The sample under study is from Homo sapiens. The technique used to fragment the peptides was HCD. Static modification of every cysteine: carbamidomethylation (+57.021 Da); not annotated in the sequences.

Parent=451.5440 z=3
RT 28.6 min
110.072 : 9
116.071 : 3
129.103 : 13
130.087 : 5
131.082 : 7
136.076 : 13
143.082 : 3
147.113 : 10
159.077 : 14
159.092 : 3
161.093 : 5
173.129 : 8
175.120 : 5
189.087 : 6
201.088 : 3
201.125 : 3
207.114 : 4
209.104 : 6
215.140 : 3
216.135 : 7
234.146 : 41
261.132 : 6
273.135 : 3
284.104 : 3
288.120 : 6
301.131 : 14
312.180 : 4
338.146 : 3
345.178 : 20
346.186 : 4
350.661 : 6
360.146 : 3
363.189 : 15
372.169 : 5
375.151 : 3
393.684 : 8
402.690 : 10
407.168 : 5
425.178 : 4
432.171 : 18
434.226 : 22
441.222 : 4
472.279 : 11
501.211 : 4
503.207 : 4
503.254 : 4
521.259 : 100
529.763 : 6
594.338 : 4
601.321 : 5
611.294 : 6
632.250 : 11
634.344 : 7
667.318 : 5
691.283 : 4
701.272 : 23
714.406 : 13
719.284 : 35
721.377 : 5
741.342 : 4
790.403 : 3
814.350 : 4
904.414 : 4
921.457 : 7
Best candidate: MYHAESISAESK
Assignment confidence: 99%
Modified residues: none
Chemical formula: C57H89N15O21S
Precursor error: +1.7 ppm
Cleavages seen: 11 of 11
Neutral mass: 1351.610 Da
Peaks accounted for:
y5 521.259
y2 234.146
b6 719.284
b6-H2O 701.272
y4 434.226
y3-H2O 345.178
b3 432.171
y3 363.189
internal-YH 301.131
internal-SA 159.077
y1-H2O 129.103
immonium Y 136.076
b5 632.250
y1 147.113
immonium H 110.072
internal-SI-CO 173.129
y2-H2O 216.135
y9 921.457
internal-SA-CO 131.082
y6 634.344
y5++ 261.132
y10++ 529.763
y11++ 611.294
internal-AES 288.120
y4-NH3++ 209.104
internal-YHA 372.169
y1-NH3 130.087
y7 721.377
b4 503.207
internal-HAES 425.178
internal-YHAE 501.211
internal-HAE 338.146
b6++ 360.146
internal-AE 201.088
internal-SAES 375.151
internal-SI 201.125
internal-YH-CO 273.135